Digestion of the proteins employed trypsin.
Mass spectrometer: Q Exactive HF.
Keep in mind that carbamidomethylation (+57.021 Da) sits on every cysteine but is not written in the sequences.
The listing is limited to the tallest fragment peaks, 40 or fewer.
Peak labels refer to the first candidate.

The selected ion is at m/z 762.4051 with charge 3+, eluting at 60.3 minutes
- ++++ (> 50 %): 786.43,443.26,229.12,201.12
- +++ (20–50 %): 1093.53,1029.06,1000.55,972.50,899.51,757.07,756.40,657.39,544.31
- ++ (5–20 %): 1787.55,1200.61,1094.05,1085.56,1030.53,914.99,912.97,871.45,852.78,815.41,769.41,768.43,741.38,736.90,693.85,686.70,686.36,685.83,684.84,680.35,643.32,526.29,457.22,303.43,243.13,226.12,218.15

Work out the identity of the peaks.
218.15 (y(2) +AK), 443.26 (y(4) +PQ), 544.31 (y(5) +T), 657.39 (y(6) +L), 786.43 (y(7) +E), 899.51 (y(8) +L), 1000.55 (y(9) +T), 914.99 (y(16)++), 972.50 (y(17)++ +D), 1029.06 (y(18)++ +I), 229.12 (b(2) +VE), 457.22 (b(4) +ID), 1085.56 (b(9)), 643.32 (b(11)++ +AE), 693.85 (b(12)++ +T), 871.45 (b(15)++ +LEL), 768.43 (y(7)-H2O), 769.41 (y(7)-NH3), 684.84 (b(12)-H2O++), 741.38 (b(13)-H2O++), 912.97 (b(16)-H2O++), 201.12 (a(2)), 756.40 (prec-H2O+++), 226.12 (internal PQ), 243.13 (internal EI)

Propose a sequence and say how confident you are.
VEIDSKRQEAETLELTPQAK - 99%

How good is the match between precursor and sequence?
From the calculated m/z, 762.4043, an error of +1.1 ppm follows.

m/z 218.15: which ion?
m/z 218.15 = y(2); the last 2 residues (AK), charge 1+.